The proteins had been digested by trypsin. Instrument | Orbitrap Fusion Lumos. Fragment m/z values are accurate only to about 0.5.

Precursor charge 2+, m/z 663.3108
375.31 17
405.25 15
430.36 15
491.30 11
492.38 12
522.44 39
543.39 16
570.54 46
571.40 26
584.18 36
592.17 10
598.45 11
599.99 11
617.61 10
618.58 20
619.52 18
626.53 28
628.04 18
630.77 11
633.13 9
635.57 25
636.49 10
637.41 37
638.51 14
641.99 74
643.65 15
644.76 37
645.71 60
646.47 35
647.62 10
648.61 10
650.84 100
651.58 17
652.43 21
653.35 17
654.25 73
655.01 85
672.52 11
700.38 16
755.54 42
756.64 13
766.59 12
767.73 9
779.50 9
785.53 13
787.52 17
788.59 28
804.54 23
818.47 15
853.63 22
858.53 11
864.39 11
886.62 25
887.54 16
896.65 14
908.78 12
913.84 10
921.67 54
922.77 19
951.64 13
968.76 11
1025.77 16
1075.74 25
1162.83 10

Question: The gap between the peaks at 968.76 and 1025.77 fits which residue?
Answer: The spacing of 57.01 matches glycine (G), whose residue mass is 57.02.

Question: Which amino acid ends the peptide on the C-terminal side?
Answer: Arginine, i.e. R.

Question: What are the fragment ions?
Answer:
y(3) +SLR: 375.31
y(4) +F: 522.44
y(5) +I: 635.57
y(6) +W[Dioxidation]: 853.63
y(7) +D: 968.76
y(8) +G: 1025.77
y(9)²⁺ +N: 570.54
y(10)²⁺ +D: 628.04
b(7): 804.54
b(7)-NH3: 787.52
b(8) or y(7)-NH3: 951.64
prec-H2O²⁺: 654.25
y(5)+i: 636.49

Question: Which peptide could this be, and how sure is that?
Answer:
1. ADNGDW[Dioxidation]IFSLR: 90%